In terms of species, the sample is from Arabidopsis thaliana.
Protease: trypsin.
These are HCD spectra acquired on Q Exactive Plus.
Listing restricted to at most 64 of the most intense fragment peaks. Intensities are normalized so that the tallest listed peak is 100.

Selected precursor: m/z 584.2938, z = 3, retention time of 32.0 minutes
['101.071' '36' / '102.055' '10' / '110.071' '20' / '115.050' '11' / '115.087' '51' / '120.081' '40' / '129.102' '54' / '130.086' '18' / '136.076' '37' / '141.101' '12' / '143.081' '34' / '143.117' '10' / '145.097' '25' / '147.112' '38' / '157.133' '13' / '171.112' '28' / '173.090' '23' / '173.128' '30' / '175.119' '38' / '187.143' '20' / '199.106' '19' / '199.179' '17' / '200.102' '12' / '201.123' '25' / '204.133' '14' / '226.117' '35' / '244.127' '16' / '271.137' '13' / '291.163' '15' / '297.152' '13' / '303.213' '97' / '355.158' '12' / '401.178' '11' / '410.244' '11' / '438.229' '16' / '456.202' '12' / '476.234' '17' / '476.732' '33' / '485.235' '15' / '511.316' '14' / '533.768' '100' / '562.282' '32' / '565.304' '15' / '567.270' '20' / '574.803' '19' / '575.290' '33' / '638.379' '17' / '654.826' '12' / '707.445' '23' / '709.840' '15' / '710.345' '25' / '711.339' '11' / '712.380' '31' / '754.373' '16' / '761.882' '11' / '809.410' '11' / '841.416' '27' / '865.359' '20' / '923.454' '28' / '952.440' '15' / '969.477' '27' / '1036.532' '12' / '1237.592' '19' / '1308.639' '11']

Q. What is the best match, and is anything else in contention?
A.
1) AATAQANSLNK(gg)EFGSK: 99%

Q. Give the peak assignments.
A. 101.071 is Imm-Q | 102.055 is Imm-E | 115.087 is a2 | 120.081 is Imm-F | 129.102 is y1-H2O | 130.086 is y1-NH3 | 143.081 is b2 | 147.112 is y1 | 226.117 is b3-H2O | 244.127 is b3 | 271.137 is internal AQA | 291.163 is y3 | 297.152 is b4-H2O | 438.229 is y4 | 562.282 is y9++ | 567.270 is y5 | 654.826 is y11++ | 709.840 is y12-H2O++ | 710.345 is y12-NH3++ | 754.373 is y13++ | 809.410 is y6 | 923.454 is y7 | 1036.532 is y8 | 1237.592 is y10 | 1308.639 is y11
Likely co-fragmented peptide: TPQEFFDKR, 2+, precursor 584.29. Ions: 175.119 is y1 | 199.106 is b2 | 303.213 is y2 | 456.202 is b4 | 565.304 is y4 | 841.416 is y6 | 969.477 is y7